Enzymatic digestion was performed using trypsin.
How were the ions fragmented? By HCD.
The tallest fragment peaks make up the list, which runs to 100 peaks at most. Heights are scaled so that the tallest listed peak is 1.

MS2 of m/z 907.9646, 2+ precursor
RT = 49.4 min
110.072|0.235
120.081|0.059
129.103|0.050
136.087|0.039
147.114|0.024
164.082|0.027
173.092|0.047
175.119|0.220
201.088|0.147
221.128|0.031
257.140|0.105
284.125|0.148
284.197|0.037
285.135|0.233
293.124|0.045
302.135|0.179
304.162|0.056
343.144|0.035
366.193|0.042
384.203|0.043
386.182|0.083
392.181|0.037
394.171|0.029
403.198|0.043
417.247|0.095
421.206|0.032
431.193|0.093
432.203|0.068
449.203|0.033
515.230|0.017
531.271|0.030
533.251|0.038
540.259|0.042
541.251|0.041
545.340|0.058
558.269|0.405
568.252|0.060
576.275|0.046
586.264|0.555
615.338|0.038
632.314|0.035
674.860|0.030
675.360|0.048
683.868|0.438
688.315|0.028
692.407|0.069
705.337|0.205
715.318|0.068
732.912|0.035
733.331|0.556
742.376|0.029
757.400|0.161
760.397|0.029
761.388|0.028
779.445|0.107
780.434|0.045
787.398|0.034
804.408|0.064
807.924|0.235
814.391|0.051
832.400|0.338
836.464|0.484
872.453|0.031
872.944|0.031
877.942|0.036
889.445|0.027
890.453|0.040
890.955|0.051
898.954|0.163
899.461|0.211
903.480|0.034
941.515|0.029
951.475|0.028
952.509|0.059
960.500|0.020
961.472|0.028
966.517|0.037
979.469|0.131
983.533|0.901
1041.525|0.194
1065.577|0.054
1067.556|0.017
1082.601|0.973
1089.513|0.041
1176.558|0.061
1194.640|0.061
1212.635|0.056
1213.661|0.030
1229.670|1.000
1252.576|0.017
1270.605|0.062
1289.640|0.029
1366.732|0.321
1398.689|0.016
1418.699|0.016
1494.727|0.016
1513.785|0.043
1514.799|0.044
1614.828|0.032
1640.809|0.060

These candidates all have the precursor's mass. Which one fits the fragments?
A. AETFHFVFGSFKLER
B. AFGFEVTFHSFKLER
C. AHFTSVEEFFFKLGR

Final answer: A, AETFHFVFGSFKLER. Matching the b and y ions to the spectrum gives 27 for A, 10 for B and 3 for C.

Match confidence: very strong
Ion assignments: 110.072 (H immonium); 120.081 (F immonium); 173.092 (a2); 175.119 (y1); 201.088 (b2); 257.140 (int. FH-CO); 284.125 (b3-H2O); 285.135 (int. FH); 302.135 (b3); 304.162 (y2); 384.203 (int. HFV); 386.182 (int. TFH); 417.247 (y3); 421.206 (a4); 431.193 (b4-H2O); 432.203 (int. FHF); 449.203 (b4); 531.271 (int. FHFV); 533.251 (int. TFHF); 545.340 (y4); 558.269 (a5); 568.252 (b5-H2O); 586.264 (b5); 615.338 (y10^2); 674.860 (y11-H2O^2); 675.360 (y11-NH3^2); 683.868 (y11^2); 692.407 (y5); 705.337 (a6); 715.318 (b6-H2O); 733.331 (b6); 757.400 (y12^2); 779.445 (y6); 804.408 (a7); 807.924 (y13^2); 814.391 (b7-H2O); 832.400 (b7); 836.464 (y7); 872.453 (y14^2); 898.954 (prec-H2O^2); 899.461 (prec-NH3^2); 951.475 (a8); 966.517 (y8-NH3); 979.469 (b8); 983.533 (y8); 1065.577 (y9-NH3); 1082.601 (y9); 1212.635 (y10-NH3); 1229.670 (y10); 1252.576 (b11-H2O); 1270.605 (b11); 1366.732 (y11); 1398.689 (b12); 1513.785 (y12); 1514.799 (y12 M+1); 1640.809 (b14)